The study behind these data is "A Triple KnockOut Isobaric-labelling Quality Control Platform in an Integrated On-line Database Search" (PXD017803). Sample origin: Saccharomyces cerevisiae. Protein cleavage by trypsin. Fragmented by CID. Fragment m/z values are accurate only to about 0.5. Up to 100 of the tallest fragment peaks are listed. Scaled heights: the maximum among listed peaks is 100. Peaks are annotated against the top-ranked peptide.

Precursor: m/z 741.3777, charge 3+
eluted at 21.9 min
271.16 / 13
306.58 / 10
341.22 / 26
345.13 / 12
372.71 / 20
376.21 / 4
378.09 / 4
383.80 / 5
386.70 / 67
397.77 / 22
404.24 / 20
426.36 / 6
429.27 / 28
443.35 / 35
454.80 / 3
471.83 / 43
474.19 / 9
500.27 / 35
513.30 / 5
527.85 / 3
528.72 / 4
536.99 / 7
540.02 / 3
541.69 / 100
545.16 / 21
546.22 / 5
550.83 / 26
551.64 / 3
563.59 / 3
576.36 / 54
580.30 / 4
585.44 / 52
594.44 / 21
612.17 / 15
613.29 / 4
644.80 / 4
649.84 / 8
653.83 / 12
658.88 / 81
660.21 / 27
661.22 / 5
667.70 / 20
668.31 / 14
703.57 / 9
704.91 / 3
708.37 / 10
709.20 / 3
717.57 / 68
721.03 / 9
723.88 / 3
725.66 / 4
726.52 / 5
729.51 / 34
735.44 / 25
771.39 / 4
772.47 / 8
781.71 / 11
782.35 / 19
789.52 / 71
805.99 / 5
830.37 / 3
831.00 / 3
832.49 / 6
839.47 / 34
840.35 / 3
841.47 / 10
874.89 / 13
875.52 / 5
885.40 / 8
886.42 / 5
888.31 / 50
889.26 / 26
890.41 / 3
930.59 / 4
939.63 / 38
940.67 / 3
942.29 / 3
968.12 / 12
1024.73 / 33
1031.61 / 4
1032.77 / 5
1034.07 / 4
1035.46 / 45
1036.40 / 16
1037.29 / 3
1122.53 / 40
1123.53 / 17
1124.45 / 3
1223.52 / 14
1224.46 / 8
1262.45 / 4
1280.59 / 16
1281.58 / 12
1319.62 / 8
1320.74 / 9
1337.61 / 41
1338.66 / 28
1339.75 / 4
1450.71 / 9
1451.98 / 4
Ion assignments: 345.13: y3 +GLR, 474.19: y4 +E, 545.16: y5 +A, 660.21: y6 +D, 789.52: y7 +E, 888.31: y8 +V, 1035.46: y9 +F, 1122.53: y10 +S, 1223.52: y11 +T, 1280.59: y12 +G, 1337.61: y13 +G, 1450.71: y14 +I, 805.99: y15 2+ +C(+57.02), 841.47: y16 2+ +A, 404.24: b1 +(+304.21)-V, 306.58: b3 2+ +HA, 772.47: b4 +C(+57.02), 386.70: b4 2+, 885.40: b5 +I, 443.35: b5 2+, 942.29: b6 +G, 471.83: b6 2+, 500.27: b7 2+ +G, 550.83: b8 2+ +T, 667.70: b10 2+ +SF, 717.57: b11 2+ +V, 782.35: b12 2+ +E, 839.47: b13 2+ +D, 874.89: b14 2+ +A, 939.63: b15 2+ +E, 968.12: b16 2+ +G, 1024.73: b17 2+ +L, 771.39: y7-H2O, 1319.62: y13-H2O, 585.44: b9-H2O 2+, 658.88: b10-H2O 2+, 708.37: b11-H2O 2+, 376.21: a1, 513.30: a2, 271.16: b2 2+ or y2-NH3, 594.44: b9 2+ or b3-H2O, 612.17: b3 or y11 2+, 735.44: p-H2O 3+, 546.22: y5 isotope, 661.22: y6 isotope, 886.42: b5 isotope, 889.26: y8 isotope, 1036.40: y9 isotope, 1123.53: y10 isotope, 1224.46: y11 isotope, 1281.58: y12 isotope, 1338.66: y13 isotope
Assignment: (+304.21)-VHAC(+57.02)IGGTSFVEDAEGLR, 99%
PTMs: an iTRAQ 8-plex tag on the N-terminus and carbamidomethylation on C4
Elemental formula: C88[13C]7H152N27[15N]O31S
Theoretical neutral mass: 2221.1104 Da
Precursor mass error: +0.4 ppm
Bond coverage: 17 of 17
Source protein: ATP-dependent RNA helicase eIF4A (TIF1, P10081)
Precursor neutral mass: 2221.111 Da
Order not shown by the fragments: none